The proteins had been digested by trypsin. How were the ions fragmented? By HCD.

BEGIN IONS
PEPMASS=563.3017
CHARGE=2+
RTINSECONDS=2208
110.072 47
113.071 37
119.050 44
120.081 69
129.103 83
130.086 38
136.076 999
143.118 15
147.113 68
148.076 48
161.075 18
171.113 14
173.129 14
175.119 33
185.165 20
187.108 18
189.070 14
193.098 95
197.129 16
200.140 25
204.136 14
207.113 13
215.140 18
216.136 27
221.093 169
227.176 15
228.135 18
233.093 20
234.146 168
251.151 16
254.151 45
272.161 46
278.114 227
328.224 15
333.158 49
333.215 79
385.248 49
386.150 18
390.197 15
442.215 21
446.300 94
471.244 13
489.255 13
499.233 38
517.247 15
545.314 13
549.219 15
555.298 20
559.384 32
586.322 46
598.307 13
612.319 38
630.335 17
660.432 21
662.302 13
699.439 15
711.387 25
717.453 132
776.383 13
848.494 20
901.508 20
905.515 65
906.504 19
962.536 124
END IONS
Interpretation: YGGMGTILVSK
Confidence: 99%
Runners-up: none close
Precursor mass error: -1.0 ppm
Explained intensity: 76%
Cleavages seen: 10 of 10
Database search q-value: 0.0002
Residues whose order the peaks leave open: none
Marked peaks: 129.10 y1-H2O | 130.09 y1-NH3 | 136.08 imm. Y | 147.11 y1 | 161.08 internal GM-CO | 187.11 internal VS | 189.07 internal GM | 193.10 a2 | 197.13 internal TI-H2O | 215.14 internal TI | 216.14 y2-H2O | 221.09 b2 | 227.18 internal IL | 234.15 y2 | 254.15 internal GTI-H2O | 272.16 internal GTI | 278.11 b3 | 328.22 internal TIL | 333.22 y3 | 385.25 internal GTIL | 446.30 y4 | 549.22 b6-H2O | 559.38 y5 | 660.43 y6 | 662.30 b7-H2O | 699.44 y7-H2O | 717.45 y7 | 848.49 y8 | 905.52 y9 | 962.54 y10